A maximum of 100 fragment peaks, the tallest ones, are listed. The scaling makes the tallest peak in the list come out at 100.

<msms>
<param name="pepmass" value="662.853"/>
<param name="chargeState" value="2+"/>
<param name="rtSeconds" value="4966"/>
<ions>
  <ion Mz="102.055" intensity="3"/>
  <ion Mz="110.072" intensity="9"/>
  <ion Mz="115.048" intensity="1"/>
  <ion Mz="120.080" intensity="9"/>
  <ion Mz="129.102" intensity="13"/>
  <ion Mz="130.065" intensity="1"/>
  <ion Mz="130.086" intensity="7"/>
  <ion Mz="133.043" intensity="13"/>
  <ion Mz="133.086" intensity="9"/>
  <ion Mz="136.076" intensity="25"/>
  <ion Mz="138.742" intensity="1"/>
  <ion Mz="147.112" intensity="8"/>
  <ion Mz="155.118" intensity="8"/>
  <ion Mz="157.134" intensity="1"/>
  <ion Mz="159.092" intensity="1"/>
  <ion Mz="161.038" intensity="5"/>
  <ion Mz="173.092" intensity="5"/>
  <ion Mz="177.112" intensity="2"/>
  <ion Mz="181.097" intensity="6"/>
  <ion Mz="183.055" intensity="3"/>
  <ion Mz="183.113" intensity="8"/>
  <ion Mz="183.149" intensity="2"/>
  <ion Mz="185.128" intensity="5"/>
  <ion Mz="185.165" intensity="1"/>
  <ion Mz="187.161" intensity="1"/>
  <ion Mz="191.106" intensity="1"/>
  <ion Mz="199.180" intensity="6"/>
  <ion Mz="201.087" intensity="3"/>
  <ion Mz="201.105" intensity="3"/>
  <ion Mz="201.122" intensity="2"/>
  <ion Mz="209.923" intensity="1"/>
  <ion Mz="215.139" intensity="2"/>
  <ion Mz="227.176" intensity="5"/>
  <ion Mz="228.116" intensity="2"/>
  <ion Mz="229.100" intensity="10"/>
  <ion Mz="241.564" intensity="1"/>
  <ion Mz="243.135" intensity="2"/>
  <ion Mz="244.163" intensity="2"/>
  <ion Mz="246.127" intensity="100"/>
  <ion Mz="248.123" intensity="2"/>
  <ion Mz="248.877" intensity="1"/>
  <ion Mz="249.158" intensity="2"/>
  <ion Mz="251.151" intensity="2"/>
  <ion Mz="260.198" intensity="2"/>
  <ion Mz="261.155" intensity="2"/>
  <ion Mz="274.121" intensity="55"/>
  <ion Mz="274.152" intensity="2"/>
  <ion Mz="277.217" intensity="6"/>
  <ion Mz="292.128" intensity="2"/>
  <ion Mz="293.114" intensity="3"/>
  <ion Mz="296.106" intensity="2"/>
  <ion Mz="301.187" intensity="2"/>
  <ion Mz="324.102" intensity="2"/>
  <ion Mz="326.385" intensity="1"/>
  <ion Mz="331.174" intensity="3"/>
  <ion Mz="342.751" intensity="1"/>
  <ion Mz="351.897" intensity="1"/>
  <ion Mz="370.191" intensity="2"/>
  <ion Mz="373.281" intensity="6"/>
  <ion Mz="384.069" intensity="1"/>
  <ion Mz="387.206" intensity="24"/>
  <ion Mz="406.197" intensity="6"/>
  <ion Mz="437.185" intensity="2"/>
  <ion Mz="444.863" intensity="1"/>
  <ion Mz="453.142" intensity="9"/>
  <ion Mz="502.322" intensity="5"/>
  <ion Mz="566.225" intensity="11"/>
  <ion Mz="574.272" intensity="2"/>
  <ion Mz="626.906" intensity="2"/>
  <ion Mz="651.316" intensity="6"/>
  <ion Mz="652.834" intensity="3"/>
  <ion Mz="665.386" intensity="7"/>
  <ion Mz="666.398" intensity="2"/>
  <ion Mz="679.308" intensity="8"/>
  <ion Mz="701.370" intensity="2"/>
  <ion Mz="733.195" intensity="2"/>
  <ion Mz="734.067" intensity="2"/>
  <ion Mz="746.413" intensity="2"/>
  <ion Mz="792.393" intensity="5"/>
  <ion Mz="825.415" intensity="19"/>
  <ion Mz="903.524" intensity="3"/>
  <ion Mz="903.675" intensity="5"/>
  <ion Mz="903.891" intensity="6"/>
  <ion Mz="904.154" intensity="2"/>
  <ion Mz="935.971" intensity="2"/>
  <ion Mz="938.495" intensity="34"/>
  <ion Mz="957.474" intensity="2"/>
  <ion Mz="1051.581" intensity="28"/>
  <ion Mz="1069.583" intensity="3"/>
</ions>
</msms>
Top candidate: C[+57.0215]LILC[+57.0215]YELLK 0.99
Modified residues: carbamidomethylation on C1 and carbamidomethylation on C5
Elemental formula: C60H101N13O16S2
Backbone bonds with an ion: 8 of 9
Protein match: Condensin complex subunit 3 (NCAPG, Q9BPX3)
Position in protein: 560-569
Protein's organism: Homo sapiens
What each peak is:
mz,ion
102.055,Imm-E
129.102,y1-18
130.086,y1-17
133.043,a1
136.076,Imm-Y
147.112,y1
199.180,internal LI-28
215.139,internal EL-28
227.176,internal LI
243.135,internal EL
246.127,a2
260.198,y2
274.121,b2
293.114,internal YE
296.106,internal C[+57.0215]Y-28
324.102,internal C[+57.0215]Y
373.281,y3
387.206,b3
406.197,internal YEL
437.185,internal LC[+57.0215]Y
453.142,internal C[+57.0215]YE
502.322,y4
566.225,internal LC[+57.0215]YE
665.386,y5
825.415,y6
938.495,y7
1051.581,y8

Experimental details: In terms of species, the sample is from Homo sapiens. The sample: material: cells; genotype: EGFR S1039A; extract: EGFR immunoprecipitate; method: AP-MS, Q Exactive. The protease used was trypsin. MS2 fragmentation method: HCD.